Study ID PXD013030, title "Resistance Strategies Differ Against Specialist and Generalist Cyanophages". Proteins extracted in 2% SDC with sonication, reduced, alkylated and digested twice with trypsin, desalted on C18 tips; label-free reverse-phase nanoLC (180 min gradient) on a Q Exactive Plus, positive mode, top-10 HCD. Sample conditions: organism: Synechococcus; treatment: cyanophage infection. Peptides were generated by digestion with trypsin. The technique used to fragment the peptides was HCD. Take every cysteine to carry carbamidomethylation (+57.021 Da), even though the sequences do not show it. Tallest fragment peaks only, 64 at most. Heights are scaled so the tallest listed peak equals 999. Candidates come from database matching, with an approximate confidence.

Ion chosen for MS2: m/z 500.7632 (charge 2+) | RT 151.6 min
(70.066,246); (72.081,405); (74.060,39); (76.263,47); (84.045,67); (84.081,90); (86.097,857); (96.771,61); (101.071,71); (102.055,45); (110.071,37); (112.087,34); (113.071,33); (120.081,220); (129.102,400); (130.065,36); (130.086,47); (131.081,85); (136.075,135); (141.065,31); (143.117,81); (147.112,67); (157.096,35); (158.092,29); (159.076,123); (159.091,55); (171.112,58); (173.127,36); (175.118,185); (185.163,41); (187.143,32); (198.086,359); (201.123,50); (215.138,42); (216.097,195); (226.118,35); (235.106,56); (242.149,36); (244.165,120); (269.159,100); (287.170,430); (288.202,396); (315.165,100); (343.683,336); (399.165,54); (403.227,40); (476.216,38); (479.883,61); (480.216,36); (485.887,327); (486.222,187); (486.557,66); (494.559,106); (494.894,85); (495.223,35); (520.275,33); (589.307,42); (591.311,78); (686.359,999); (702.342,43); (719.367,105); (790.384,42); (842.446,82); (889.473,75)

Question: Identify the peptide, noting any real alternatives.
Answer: ASGVPWDLR (confidence 0.99)

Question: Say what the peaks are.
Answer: 175.118 [y1 +R] | 288.202 [y2 +L] | 403.227 [y3 +D] | 589.307 [y4 +W] | 686.359 [y5 +P] | 343.683 [y5²⁺] | 842.446 [y7 +GV] | 159.076 [b2 +AS] | 216.097 [b3 +G] | 315.165 [b4 +V] | 158.092 [y1-NH3] | 141.065 [b2-H2O] | 198.086 [b3-H2O] | 131.081 [a2] | 287.170 [a4] | 129.102 [GV-CO internal] | 157.096 [GV internal] | 399.165 [PWD internal] | 70.066 [immonium P] | 72.081 [immonium V] | 86.097 [immonium L/I] | 112.087 [immonium R-NH3] | 159.091 [immonium W]